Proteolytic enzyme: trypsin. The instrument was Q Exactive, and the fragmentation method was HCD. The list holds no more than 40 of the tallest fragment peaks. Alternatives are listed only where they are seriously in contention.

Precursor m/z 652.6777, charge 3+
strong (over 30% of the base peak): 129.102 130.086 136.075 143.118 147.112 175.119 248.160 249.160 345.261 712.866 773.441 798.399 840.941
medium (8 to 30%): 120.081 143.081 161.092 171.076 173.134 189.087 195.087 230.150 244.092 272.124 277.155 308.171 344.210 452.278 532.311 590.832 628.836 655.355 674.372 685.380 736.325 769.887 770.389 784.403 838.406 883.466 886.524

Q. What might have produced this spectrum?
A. [Gln->pyro-Glu]-QRRGPLVIYNEDNGLTK
Estimated confidence: 99%

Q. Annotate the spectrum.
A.
- y1-H2O, 129.102
- y1-NH3, 130.086
- immonium Y, 136.075
- y1, 147.112
- y2-H2O, 230.150
- int. NE, 244.092
- y2, 248.160
- int. IY-CO, 249.160
- int. IY, 277.155
- b8 2+, 452.278
- y5, 532.311
- b10 2+, 590.832
- b11 2+, 655.355
- b6-NH3, 674.372
- b12 2+, 712.866
- b13 2+, 769.887
- b13 2+ isotope, 770.389
- b7-NH3, 773.441
- b14 2+, 798.399
- b8-NH3, 886.524

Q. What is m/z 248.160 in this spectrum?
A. At m/z 248.160 the ion is y2, which denotes the last 2 residues (TK), charge 1+.

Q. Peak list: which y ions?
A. y1, y2 and y5.

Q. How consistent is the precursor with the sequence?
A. Calc. m/z 652.6814, error -5.7 ppm.

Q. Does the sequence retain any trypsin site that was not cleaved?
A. Uncut after R2 and R3; total 2.